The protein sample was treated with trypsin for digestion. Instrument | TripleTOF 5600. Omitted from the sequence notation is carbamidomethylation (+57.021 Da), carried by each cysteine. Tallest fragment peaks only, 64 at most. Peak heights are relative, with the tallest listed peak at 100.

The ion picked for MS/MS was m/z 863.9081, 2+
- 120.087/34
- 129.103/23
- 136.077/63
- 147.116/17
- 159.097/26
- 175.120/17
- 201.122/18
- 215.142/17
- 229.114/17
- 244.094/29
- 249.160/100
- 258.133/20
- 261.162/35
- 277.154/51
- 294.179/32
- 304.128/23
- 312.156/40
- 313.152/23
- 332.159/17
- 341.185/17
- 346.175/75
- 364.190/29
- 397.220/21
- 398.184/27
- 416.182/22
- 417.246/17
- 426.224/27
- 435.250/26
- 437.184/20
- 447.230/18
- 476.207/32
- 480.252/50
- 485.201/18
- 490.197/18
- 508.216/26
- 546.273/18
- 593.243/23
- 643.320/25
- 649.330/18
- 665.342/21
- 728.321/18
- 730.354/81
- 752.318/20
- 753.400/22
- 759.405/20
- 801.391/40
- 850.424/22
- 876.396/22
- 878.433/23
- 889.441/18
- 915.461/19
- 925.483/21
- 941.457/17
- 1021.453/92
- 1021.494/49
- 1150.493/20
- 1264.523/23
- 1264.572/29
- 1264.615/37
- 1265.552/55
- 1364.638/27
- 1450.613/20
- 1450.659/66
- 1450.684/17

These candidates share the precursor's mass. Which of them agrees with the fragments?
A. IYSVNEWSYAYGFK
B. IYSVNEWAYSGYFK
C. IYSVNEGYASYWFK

IYSVNEGYASYWFK, listed as C. Matched ions (b and y): 6 for A, 6 for B and 10 for C.

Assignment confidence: almost certain
Explained peaks:
ion	m/z
y2	294.179
y3	480.252
y4	643.320
y5	730.354
y6	801.391
y8	1021.494
y10	1264.572
y12	1450.659
b2	277.154
b3	364.190
y1-H2O	129.103
b3-H2O	346.175
a2	249.160
internal SYW	437.184
internal YASY	485.201
internal ASYW	508.216
immonium Y	136.077